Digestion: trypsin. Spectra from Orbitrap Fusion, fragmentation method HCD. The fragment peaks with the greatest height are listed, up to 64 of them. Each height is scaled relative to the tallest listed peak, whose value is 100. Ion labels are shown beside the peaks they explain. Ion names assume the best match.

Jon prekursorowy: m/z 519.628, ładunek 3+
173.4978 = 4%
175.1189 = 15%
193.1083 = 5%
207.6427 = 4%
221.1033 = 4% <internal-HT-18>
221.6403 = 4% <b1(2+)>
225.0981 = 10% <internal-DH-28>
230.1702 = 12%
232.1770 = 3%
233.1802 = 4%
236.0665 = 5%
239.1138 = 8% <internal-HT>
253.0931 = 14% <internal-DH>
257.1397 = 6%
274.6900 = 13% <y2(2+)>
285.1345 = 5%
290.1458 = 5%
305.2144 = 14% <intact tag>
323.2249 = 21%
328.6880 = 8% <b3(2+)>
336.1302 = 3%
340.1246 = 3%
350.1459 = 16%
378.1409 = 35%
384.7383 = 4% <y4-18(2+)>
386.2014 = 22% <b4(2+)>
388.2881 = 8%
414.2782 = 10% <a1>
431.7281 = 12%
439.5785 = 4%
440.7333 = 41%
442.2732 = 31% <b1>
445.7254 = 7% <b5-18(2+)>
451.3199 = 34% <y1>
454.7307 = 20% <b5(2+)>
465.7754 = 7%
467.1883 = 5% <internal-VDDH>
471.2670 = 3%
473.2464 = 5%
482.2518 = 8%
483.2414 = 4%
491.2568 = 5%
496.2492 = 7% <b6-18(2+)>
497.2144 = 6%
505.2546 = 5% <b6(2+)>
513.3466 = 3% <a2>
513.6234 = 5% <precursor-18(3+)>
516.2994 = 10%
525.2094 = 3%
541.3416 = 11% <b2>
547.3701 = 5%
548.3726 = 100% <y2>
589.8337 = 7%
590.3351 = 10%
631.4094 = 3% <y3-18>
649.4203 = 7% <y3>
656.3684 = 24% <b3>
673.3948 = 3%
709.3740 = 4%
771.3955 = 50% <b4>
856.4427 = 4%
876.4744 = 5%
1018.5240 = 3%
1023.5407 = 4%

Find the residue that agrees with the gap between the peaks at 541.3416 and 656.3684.
Gap of 115.0268 observed, consistent with residue mass 115.0269 for aspartate (D).

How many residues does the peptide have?
8 residues long.

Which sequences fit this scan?
(+304.21)-HVDDHTPK(+304.21)
Certainty: confident, 99%